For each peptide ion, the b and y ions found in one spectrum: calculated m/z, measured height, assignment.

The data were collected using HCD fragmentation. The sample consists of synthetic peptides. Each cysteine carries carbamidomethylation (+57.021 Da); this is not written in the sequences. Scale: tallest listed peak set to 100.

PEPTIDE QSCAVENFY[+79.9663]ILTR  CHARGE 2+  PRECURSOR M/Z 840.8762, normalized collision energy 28
(175.119, 14) = y1
(216.098, 5) = b2
(276.167, 16) = y2
(376.129, 13) = b3
(389.251, 19) = y3
(447.166, 16) = b4
(502.335, 14) = y4
(546.234, 4) = b5
(617.797, 3) = y9++
(745.364, 29) = y5
(892.433, 33) = y6
(1006.476, 75) = y7
(1135.518, 100) = y8
(1234.587, 61) = y9
(1305.624, 27) = y10
(1465.655, 12) = y11

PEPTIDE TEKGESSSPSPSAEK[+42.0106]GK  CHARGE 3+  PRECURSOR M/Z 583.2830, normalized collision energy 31
(147.113, 1) = y1
(204.134, 3) = y2
(231.098, 5) = b2
(359.193, 1) = b3
(374.240, 12) = y3
(379.706, 91) = y7++
(403.680, 2) = b8++
(423.222, 5) = y8++
(452.206, 2) = b9++
(471.748, 22) = y9++
(495.722, 3) = b10++
(503.282, 7) = y4
(515.264, 3) = y10++
(545.257, 5) = b5
(574.320, 15) = y5
(632.289, 6) = b6
(661.352, 31) = y6
(719.321, 7) = b7
(758.404, 100) = y7
(806.353, 30) = b8
(845.436, 20) = y8
(942.489, 16) = y9
(990.437, 10) = b10
(1029.521, 1) = y10

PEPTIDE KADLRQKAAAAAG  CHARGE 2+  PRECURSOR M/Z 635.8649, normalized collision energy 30
(147.076, 3) = y2
(200.139, 2) = b2
(218.114, 2) = y3
(289.151, 2) = y4
(315.166, 10) = b3
(420.756, 1) = b7++
(456.275, 4) = b8++
(478.785, 12) = y10++
(491.793, 16) = b9++
(527.312, 44) = b10++
(536.299, 3) = y11++
(562.830, 100) = b11++
(571.817, 3) = y12++
(584.352, 15) = b5
(598.349, 95) = b12++
(712.410, 1) = b6
(840.505, 5) = b7
(911.542, 4) = b8
(956.564, 8) = y10
(982.579, 4) = b9
(1053.616, 4) = b10
(1071.591, 3) = y11
(1124.653, 1) = b11
(1142.628, 3) = y12

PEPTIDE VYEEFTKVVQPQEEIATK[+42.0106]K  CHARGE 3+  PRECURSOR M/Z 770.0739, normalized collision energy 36
(147.113, 30) = y1
(263.139, 62) = b2
(317.218, 75) = y2
(392.182, 13) = b3
(418.266, 58) = y3
(489.303, 70) = y4
(521.224, 7) = b4
(543.295, 19) = y9++
(602.387, 40) = y5
(731.430, 26) = y6
(769.340, 11) = b6
(770.441, 19) = y13++
(860.472, 56) = y7
(897.435, 21) = b7
(988.531, 15) = y8
(996.504, 34) = b8
(1085.584, 100) = y9
(1095.572, 17) = b9
(1312.711, 21) = y11
(1411.779, 15) = y12

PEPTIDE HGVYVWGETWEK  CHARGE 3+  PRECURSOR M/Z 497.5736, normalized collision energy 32
(147.113, 19) = y1
(195.088, 28) = b2
(229.113, 1) = b4++
(276.155, 25) = y2
(294.156, 53) = b3
(371.687, 3) = b6++
(400.198, 3) = b7++
(457.219, 100) = b4
(462.235, 18) = y3
(556.288, 88) = b5
(563.282, 27) = y4
(692.325, 10) = y5
(742.367, 3) = b6
(749.346, 81) = y6
(799.389, 2) = b7
(928.431, 1) = b8
(935.426, 21) = y7

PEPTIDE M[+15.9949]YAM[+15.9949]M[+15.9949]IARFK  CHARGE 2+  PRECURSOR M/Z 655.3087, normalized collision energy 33
(147.113, 25) = y1
(294.181, 21) = y2
(311.106, 100) = b2
(382.143, 89) = b3
(450.282, 49) = y3
(464.741, 13) = y7++
(500.259, 30) = y8++
(508.722, 5) = b8++
(521.319, 94) = y4
(529.179, 13) = b4
(581.791, 10) = y9++
(634.404, 81) = y5
(676.214, 8) = b5
(781.439, 46) = y6
(928.474, 33) = y7
(999.511, 46) = y8

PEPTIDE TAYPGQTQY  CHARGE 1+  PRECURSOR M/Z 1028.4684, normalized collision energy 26
(336.155, 1) = b3
(411.187, 1) = y3
(539.246, 1) = y4
(618.288, 7) = b6
(693.320, 100) = y6
(719.336, 5) = b7
(847.394, 4) = b8
(856.384, 22) = y7